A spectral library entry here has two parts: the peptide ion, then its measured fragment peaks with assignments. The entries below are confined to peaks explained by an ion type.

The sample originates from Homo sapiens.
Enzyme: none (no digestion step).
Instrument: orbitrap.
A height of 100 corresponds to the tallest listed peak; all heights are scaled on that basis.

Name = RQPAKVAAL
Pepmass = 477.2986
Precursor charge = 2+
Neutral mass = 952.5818
#	Product m/z	RelativeIntensity	assignment
1	70.066	21	immonium P
2	72.081	36	immonium V
3	84.045	3	immonium Q-NH3
4	84.081	31	immonium K-NH3
5	86.097	23	immonium L/I
6	101.071	1	immonium Q
7	112.087	3	immonium R-NH3
8	115.087	7	AA-CO internal
9	132.102	14	y1
10	143.081	16	AA internal
11	143.118	6	VA-CO internal
12	171.113	12	VA internal
13	200.139	2	AK internal
14	203.139	15	y2
15	242.149	3	VAA internal
16	274.176	4	y3
17	285.166	9	b2
18	291.182	1	b5^2+
19	370.245	4	AKVA internal
20	425.260	3	a4
21	453.257	17	b4
22	538.335	3	PAKVAA internal
23	581.354	33	b5
24	652.398	43	y7-NH3
25	662.412	41	b6-H2O
26	680.421	32	b6
27	751.458	42	b7
28	794.498	32	a8
29	822.493	18	b8
30	953.589	100	precursor
P(correct): 99%